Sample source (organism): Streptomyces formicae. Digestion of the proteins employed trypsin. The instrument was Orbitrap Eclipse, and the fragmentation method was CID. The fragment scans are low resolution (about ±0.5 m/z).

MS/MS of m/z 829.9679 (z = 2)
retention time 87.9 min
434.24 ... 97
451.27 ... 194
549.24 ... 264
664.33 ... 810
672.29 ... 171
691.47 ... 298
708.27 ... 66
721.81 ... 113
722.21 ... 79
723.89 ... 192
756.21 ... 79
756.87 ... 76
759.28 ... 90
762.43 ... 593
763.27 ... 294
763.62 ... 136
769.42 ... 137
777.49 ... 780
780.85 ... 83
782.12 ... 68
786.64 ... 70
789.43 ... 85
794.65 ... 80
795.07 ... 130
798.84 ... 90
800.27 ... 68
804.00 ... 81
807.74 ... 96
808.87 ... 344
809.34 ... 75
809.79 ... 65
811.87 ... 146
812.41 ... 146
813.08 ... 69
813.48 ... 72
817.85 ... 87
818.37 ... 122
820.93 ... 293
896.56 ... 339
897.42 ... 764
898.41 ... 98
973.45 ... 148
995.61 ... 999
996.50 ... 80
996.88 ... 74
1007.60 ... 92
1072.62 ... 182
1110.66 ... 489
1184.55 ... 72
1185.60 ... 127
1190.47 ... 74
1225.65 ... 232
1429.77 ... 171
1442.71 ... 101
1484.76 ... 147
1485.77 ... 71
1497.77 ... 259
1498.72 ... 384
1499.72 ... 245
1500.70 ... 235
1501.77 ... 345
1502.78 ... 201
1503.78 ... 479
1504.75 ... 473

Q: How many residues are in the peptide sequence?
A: Residues: 12.

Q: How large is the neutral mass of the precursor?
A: 1657.921 Da, from (m/z − 1.00728) × 2.

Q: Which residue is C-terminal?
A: Residue: arginine (R).

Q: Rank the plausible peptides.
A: (tmtpro)-EDDVPLVLLGER - very high

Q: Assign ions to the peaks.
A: 896.56 y8, 995.61 y9, 1110.66 y10, 1225.65 y11, 434.24 b1, 549.24 b2, 664.33 b3, 973.45 b6, 1072.62 b7, 1185.60 b8, 1484.76 b11, 820.93 p-H2O++, 996.50 y9 13C, 1485.77 b11 13C

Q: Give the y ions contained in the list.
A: y8, y9, y10 and y11.

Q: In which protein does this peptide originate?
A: Transcriptional regulator (KY5_7373c, A0A291QL18), residues 136 to 147.

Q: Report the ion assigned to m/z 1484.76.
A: At m/z 1484.76: b11, corresponding to the first 11 residues (EDDVPLVLLGE), charge 1+.

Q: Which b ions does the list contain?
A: b1, b2, b3, b6, b7, b8 and b11.